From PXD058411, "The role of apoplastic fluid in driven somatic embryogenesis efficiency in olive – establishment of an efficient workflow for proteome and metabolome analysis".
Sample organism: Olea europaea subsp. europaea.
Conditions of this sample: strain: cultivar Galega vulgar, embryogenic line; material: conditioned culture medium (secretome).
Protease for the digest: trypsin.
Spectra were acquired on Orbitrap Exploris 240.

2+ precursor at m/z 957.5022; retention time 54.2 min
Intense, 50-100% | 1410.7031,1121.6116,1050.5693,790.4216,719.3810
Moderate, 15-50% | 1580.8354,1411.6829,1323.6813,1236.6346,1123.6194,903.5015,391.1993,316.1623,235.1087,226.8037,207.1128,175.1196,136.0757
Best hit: SFVGISSDAFLAPQFTAR
Match probability: 0.90
Close rivals: n/a
PTMs: none
Elemental formula: C88H132N22O26
Error: +11.2 ppm
Share of listed intensity explained: 84%
Bonds covered: 12 of 17
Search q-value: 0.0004
Protein match: PAR1 protein (OLEA9_A110740, A0A8S0UV42)
Residues: 87-104
Taxon: Olea europaea
Residues the ladder does not order: S1-F2, P13-A17
Peak identities:
y1: 175.1196
y6: 719.3810
y7: 790.4216
y8: 903.5015
y9: 1050.5693
y10: 1121.6116
y11: 1236.6346
y12: 1323.6813
y13: 1410.7031
y15: 1580.8354
b2: 235.1087
b4: 391.1993
b3-H2O: 316.1623
a2: 207.1128